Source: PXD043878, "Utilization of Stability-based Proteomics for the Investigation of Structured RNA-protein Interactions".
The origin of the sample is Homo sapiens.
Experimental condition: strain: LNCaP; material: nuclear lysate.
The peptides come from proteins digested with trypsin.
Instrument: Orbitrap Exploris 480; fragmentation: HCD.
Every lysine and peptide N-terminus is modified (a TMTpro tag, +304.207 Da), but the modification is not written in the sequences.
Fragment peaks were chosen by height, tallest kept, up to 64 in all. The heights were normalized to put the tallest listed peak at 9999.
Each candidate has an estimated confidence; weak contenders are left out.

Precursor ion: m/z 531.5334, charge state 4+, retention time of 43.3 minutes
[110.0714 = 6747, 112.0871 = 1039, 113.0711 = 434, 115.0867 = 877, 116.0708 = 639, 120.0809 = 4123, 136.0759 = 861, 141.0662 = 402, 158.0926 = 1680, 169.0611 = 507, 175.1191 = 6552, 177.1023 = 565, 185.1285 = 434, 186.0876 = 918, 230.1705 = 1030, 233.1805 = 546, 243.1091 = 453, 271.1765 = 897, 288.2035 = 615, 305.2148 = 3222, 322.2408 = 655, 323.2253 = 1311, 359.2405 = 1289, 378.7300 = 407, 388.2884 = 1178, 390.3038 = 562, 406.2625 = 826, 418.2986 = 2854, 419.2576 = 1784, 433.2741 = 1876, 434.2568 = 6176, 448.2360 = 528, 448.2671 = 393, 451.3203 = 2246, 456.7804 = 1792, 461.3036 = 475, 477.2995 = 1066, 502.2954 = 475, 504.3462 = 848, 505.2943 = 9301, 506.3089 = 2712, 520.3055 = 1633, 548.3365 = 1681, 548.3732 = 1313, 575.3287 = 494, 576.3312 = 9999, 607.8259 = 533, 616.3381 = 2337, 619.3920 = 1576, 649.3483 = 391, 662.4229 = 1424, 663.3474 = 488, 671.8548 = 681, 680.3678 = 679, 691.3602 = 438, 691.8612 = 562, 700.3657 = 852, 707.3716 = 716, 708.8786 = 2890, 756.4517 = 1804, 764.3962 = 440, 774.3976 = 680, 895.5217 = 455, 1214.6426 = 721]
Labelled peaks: 175.1191 y1 +R, 288.2035 y2 +L, 359.2405 y3 +A, 506.3089 y4 +F, 619.3920 y5 +L, 756.4517 y6 +H, 378.7300 y6 2+, 456.7804 y7 2+ +R, 616.3381 y10 2+ +GFD, 680.3678 y11 2+ +Q, 708.8786 y12 2+ +G, 774.3976 y13 2+ +M, 434.2568 b1 +E, 505.2943 b2 +A, 576.3312 b3 +A, 707.3716 b4 +M, 764.3962 b5 +G, 158.0926 y1-NH3, 271.1765 y2-NH3, 895.5217 y7-NH3, 448.2671 y7-NH3 2+, 1214.6426 y10-NH3, 607.8259 y10-NH3 2+, 671.8548 y11-NH3 2+, 700.3657 y12-NH3 2+, 406.2625 a1, 477.2995 a2, 548.3365 a3, 185.1285 AL internal, 186.0876 GQ internal, 243.1091 GQG internal, 110.0714 imm H, 112.0871 imm R-NH3, 120.0809 imm F, 305.2148 tag ion
Matches:
1. EAAMGQGFDRHLFALR | 99%
Mods: only the fixed ones
Formula: C88[13C]7H148N26[15N]2O25S
Theoretical neutral mass: 2122.1067 Da
Precursor mass error: -1.0 ppm
Explained intensity: 74%
Protein: Carnitine O-palmitoyltransferase 2, mitochondrial (CPT2, P23786)
Stretches of unproven order: G7-D9